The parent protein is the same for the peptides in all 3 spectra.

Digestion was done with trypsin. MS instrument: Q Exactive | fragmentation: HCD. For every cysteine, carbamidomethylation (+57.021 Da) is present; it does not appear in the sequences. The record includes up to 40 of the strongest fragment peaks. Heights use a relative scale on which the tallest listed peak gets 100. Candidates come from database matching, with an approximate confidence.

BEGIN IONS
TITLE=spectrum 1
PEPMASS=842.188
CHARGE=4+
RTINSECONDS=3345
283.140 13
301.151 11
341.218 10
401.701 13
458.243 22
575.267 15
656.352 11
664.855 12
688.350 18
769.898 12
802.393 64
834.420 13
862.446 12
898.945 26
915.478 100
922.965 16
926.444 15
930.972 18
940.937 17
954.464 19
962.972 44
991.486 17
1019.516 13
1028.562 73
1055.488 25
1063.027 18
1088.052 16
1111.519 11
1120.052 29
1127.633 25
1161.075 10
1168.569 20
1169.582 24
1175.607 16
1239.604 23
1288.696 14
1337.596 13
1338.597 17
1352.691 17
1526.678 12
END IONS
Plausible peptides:
1. KSTEEINLLVNSIQEESVLAIESM[Oxidation]EIM[Oxidation]RK (0.99)
Labelled peaks: 926.444 = y7; 1055.488 = y8 +E; 1168.569 = y9 +I; 1239.604 = y10 +A; 1352.691 = y11 +L; 769.898 = y13^2 +SV; 834.420 = y14^2 +E; 898.945 = y15^2 +E; 962.972 = y16^2 +Q; 1019.516 = y17^2 +I; 1063.027 = y18^2 +S; 1120.052 = y19^2 +N; 1169.582 = y20^2 +V; 575.267 = b5; 688.350 = b6 +I; 802.393 = b7 +N; 401.701 = b7^2; 915.478 = b8 +L; 458.243 = b8^2; 1028.562 = b9 +L; 1127.633 = b10 +V; 664.855 = b12^2 +NS; 862.446 = y7-64; 991.486 = y8-64; 1175.607 = y10-64; 1288.696 = y11-64; 930.972 = y16-64^2; 954.464 = y16-17^2; 1088.052 = y19-64^2; 1161.075 = y20-17^2; 283.140 = internal VNS-18; 301.151 = internal VNS; 341.218 = internal INL

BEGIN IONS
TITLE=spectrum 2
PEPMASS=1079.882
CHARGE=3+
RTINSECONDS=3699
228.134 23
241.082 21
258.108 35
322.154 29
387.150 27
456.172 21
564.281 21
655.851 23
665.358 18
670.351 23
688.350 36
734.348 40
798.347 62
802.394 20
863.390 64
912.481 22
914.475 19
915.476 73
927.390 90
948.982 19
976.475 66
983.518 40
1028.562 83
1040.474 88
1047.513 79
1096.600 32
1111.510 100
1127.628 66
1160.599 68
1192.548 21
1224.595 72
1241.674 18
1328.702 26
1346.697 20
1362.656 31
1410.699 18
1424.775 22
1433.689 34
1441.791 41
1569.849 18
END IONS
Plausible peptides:
1. KSTEEINLLVNSIQEESVLAIESM[Oxidation]EIM[Oxidation]R (0.99)
Labelled peaks: 322.154 = y2 +M[Oxidation]R; 564.281 = y4 +EI; 798.347 = y6 +SM[Oxidation]; 927.390 = y7 +E; 1040.474 = y8 +I; 1111.510 = y9 +A; 1224.595 = y10 +L; 1410.699 = y12 +SV; 688.350 = b6; 802.394 = b7 +N; 915.476 = b8 +L; 1028.562 = b9 +L; 1127.628 = b10 +V; 1241.674 = b11 +N; 1328.702 = b12 +S; 1441.791 = b13 +I; 1569.849 = b14 +Q; 914.475 = b16^2 +EE; 734.348 = y6-64; 863.390 = y7-64; 976.475 = y8-64; 1047.513 = y9-64; 1160.599 = y10-64; 1346.697 = y12-64; 655.851 = b12-18^2; 948.982 = b17-18^2; 228.134 = internal IN; 258.108 = internal QE; 387.150 = internal QEE

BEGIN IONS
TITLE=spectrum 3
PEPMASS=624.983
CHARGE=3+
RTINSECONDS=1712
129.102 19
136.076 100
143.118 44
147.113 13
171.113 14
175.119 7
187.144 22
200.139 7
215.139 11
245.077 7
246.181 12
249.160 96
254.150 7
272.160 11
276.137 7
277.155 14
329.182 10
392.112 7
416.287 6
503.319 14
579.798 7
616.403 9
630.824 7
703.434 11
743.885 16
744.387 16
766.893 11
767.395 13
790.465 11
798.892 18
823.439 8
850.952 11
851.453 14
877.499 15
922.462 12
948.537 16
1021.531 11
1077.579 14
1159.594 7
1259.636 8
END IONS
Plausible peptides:
1. YIDEM[Oxidation]KEASSSLSGLVK (0.99)
Labelled peaks: 147.113 = y1 +K; 246.181 = y2 +V; 416.287 = y4 +GL; 503.319 = y5 +S; 616.403 = y6 +L; 703.434 = y7 +S; 790.465 = y8 +S; 877.499 = y9 +S; 948.537 = y10 +A; 1077.579 = y11 +E; 798.892 = y15^2; 277.155 = b2 +YI; 129.102 = y1-18; 766.893 = y15-64^2; 249.160 = a2; 245.077 = internal DE; 276.137 = internal M[Oxidation]K; 329.182 = internal KEA; 392.112 = internal DEM[Oxidation]; 136.076 = Imm-Y; 767.395 = y15-64^2 13C
Another precursor seems to contribute: GITINITHVEYETPKR, 3+, precursor 624.34. Ions: 171.113 = b2; 175.119 = y1; 272.160 = b3; 922.462 = y7; 1021.531 = y8; 1259.636 = y10

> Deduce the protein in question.
Methyl-accepting chemotaxis sensory transducer (Cthe_2663, A3DIT3, Acetivibrio thermocellus).

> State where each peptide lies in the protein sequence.
KSTEEINLLVNSIQEESVLAIESMEIMR (284-311), KSTEEINLLVNSIQEESVLAIESMEIMRK (284-312), YIDEMKEASSSLSGLVK (390-406).

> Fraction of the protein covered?
11% of the protein: 46 of 418 residues.